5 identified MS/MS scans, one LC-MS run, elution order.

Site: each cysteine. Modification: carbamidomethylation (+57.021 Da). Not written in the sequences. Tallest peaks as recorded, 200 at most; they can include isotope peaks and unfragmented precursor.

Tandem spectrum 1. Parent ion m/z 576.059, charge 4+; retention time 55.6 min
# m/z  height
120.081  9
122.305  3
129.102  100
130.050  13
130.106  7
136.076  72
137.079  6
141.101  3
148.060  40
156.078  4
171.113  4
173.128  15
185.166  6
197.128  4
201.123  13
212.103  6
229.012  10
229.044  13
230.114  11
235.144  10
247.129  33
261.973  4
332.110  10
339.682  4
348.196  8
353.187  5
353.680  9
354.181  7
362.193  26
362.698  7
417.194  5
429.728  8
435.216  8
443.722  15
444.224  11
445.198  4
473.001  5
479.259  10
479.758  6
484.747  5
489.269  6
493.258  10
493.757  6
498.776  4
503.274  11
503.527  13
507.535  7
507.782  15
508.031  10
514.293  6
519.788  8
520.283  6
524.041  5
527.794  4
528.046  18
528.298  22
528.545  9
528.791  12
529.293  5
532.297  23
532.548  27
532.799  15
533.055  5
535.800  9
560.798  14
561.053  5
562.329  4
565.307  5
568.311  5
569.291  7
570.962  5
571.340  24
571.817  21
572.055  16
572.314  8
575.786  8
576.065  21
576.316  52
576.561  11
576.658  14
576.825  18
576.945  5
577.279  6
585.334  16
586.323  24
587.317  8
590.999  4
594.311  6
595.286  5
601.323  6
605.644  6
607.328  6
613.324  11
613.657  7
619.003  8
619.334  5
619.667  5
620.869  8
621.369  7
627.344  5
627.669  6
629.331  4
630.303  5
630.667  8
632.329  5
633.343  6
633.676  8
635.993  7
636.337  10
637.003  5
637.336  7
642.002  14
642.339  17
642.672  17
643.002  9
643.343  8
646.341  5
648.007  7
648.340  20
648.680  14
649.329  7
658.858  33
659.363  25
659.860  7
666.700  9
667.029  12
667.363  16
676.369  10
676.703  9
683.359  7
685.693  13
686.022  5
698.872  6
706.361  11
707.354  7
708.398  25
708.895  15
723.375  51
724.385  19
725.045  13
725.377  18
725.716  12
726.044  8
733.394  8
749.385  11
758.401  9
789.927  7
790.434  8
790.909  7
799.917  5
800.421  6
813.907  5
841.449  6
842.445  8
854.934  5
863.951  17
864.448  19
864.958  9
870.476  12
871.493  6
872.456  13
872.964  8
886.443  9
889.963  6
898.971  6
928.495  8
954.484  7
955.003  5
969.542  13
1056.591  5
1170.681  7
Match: KTQIDHYVGIARDQTKSIVE
Posterior probability: 0.99
Other possibilities: none close
Ion assignments: 130.050 = y1-H2O+, 136.076 = Y immonium, 137.079 = Y immonium isotope, 148.060 = y1+, 247.129 = y2+, 353.187 = b6-H2O++, 353.680 = b6-NH3++, 354.181 = b6-NH3++ isotope, 362.193 = b6++, 362.698 = b6++ isotope, 435.216 = b7-NH3++, 443.722 = b7++, 444.224 = b7++ isotope, 484.747 = b8-NH3++, 493.258 = b8++, 493.757 = b8++ isotope, 565.307 = y10-NH3++, 568.311 = b5-H2O+, 569.291 = b5-NH3+, 586.323 = b5+, 619.003 = b16+++, 619.334 = b16+++ isotope, 619.667 = b16+++ 2nd isotope, 648.007 = b17+++, 658.858 = y12++, 659.363 = y12++ isotope, 659.860 = y12++ 2nd isotope, 683.359 = b12-NH3++, 685.693 = b18+++, 686.022 = b18+++ isotope, 706.361 = b6-NH3+, 708.398 = y13++, 708.895 = y13++ isotope, 723.375 = b6+, 724.385 = b6+ isotope, 725.045 = y19+++, 725.377 = y19+++ isotope, 725.716 = y19+++ 2nd isotope, 726.044 = y19+++ 3rd isotope, 749.385 = b13++, 789.927 = y14++, 790.434 = y14++ isotope, 854.934 = b15-H2O++, 863.951 = b15++, 864.448 = b15++ isotope, 886.443 = b7+

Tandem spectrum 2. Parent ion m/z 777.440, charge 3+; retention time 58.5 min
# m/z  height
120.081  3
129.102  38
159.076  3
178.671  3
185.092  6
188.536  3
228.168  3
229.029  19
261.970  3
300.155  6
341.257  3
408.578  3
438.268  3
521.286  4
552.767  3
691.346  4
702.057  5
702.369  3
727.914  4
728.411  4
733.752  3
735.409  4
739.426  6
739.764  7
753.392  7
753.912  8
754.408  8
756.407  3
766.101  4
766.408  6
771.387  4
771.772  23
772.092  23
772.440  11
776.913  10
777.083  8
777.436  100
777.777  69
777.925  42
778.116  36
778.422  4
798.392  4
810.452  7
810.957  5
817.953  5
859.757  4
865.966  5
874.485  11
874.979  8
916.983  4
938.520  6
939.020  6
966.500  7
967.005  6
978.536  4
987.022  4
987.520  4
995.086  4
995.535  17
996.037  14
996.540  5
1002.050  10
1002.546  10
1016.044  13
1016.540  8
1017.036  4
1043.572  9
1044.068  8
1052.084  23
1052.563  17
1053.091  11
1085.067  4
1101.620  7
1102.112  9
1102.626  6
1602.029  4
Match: KVLNQQLTNHIRDTLPGLRN
Posterior probability: 0.90
Other possibilities: none close
Ion assignments: 228.168 = b2+, 341.257 = b3+, 438.268 = b4-NH3+, 521.286 = y9++, 753.912 = y13++, 754.408 = y13++ isotope, 771.772 = prec-NH3+++, 810.452 = y14++, 810.957 = y14++ isotope, 865.966 = y15-NH3++, 874.485 = y15++, 874.979 = y15++ isotope, 938.520 = y16++, 939.020 = y16++ isotope, 987.022 = y17-NH3++, 987.520 = y17-NH3++ isotope, 995.535 = y17++, 996.037 = y17++ isotope, 996.540 = y17++ 2nd isotope, 1043.572 = y18-NH3++, 1044.068 = y18-NH3++ isotope, 1052.084 = y18++, 1101.620 = y19++, 1102.112 = y19++ isotope

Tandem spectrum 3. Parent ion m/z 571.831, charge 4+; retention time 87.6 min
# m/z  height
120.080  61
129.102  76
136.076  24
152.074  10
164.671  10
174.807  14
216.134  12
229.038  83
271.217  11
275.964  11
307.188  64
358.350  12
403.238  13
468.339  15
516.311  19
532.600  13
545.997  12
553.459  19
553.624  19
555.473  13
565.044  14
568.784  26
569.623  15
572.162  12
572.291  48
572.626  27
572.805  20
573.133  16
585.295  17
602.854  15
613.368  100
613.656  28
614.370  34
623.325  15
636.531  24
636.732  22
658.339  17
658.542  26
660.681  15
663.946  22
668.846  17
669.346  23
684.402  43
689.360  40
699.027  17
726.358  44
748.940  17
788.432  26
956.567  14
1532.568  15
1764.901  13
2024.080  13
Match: KDFLAGGVAAAISKTAVAPIERV
Posterior probability: 0.90
Other possibilities: none close
Ion assignments: 120.080 = F immonium, 216.134 = a2+, 307.188 = y5++, 403.238 = y3+, 516.311 = y4+, 613.368 = y5+, 614.370 = y5+ isotope, 684.402 = y6+, 689.360 = b7+, 748.940 = y15++, 788.432 = b8+

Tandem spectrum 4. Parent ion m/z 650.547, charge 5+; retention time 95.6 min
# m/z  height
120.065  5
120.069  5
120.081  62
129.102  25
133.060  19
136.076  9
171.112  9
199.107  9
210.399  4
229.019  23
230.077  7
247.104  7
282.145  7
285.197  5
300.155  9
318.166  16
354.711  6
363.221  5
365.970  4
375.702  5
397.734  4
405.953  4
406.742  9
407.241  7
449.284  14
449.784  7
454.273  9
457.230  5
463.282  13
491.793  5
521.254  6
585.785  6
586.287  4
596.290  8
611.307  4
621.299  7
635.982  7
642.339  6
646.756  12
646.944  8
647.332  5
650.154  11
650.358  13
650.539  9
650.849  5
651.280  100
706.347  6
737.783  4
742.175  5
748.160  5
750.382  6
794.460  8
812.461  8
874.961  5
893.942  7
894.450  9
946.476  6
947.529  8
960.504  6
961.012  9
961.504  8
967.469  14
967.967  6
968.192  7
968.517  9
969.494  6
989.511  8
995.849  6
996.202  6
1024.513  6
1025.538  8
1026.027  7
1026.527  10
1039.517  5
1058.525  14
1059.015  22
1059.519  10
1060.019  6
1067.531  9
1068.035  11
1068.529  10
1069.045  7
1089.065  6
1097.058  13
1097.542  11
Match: KRVGGVQSLGGTGALRIGADFLARWYNGTNN
Posterior probability: 0.90
Other possibilities: none close
Ion assignments: 120.081 = F immonium, 133.060 = y1+, 136.076 = Y immonium, 230.077 = y2-NH3+, 247.104 = y2+, 354.711 = b7-NH3++, 363.221 = b7++, 397.734 = b8-H2O++, 406.742 = b8++, 407.241 = b8++ isotope, 454.273 = b9-H2O++, 463.282 = b9++, 491.793 = b10++, 596.290 = y10-NH3++, 646.944 = prec-H2O^5, 794.460 = b24+++, 812.461 = b8+, 947.529 = b20++, 1026.527 = y18++, 1097.058 = y20-NH3++

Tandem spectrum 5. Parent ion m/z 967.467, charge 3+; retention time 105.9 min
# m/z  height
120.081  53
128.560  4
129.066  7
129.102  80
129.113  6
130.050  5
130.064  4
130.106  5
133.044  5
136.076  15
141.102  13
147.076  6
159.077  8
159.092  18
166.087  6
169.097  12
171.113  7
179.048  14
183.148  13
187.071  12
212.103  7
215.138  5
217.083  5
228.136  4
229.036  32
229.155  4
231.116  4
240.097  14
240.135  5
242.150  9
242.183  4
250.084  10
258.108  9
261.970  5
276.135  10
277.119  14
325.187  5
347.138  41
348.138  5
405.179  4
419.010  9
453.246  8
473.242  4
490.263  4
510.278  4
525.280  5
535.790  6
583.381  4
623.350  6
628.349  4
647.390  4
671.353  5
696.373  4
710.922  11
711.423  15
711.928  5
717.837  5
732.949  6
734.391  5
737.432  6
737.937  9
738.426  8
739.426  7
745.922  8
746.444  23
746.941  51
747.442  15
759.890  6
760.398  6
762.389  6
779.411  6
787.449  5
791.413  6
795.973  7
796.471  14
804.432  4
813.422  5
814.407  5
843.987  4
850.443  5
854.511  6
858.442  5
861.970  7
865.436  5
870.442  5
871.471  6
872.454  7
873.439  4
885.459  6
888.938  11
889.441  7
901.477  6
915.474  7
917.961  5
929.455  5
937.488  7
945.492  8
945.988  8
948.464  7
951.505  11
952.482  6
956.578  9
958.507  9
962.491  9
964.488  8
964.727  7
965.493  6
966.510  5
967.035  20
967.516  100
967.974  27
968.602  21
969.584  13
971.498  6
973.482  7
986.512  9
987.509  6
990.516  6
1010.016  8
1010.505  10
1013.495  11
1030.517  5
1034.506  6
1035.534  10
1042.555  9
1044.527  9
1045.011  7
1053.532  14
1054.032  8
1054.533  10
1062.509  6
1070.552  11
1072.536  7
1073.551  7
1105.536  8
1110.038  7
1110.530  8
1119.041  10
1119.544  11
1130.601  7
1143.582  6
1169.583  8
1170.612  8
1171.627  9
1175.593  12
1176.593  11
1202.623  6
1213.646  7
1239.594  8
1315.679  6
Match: KRVSMILQSPAFCEELESMIQEQF
Posterior probability: 0.90
Other possibilities: none close
Ion assignments: 120.081 = F immonium, 129.113 = R immonium, 133.044 = C(cam) immonium, 166.087 = y1+, 276.135 = y2-H2O+, 277.119 = y2-NH3+, 405.179 = y3-H2O+, 759.890 = b13++, 760.398 = b13++ isotope, 888.938 = b15++, 889.441 = b15++ isotope, 945.492 = b16++, 945.988 = b16++ isotope, 956.578 = b8+, 1010.016 = b17++, 1044.527 = b18-H2O++, 1045.011 = b18-NH3++, 1053.532 = b18++, 1054.032 = b18++ isotope, 1054.533 = b18++ 2nd isotope, 1110.038 = b19-H2O++, 1110.530 = b19-H2O++ isotope, 1119.041 = b19++, 1119.544 = b19++ isotope, 1175.593 = b20++, 1239.594 = b21++

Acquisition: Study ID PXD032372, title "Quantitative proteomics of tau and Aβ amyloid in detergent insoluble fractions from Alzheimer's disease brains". The biological source of the sample is Homo sapiens. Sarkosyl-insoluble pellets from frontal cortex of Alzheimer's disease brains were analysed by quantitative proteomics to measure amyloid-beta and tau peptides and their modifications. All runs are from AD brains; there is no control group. Conditions of this sample: material: frontal cortex; clinical group: Alzheimer's disease. Enzymatic digestion was performed using Lys-N. Fragmentation: HCD; instrument: Orbitrap Eclipse.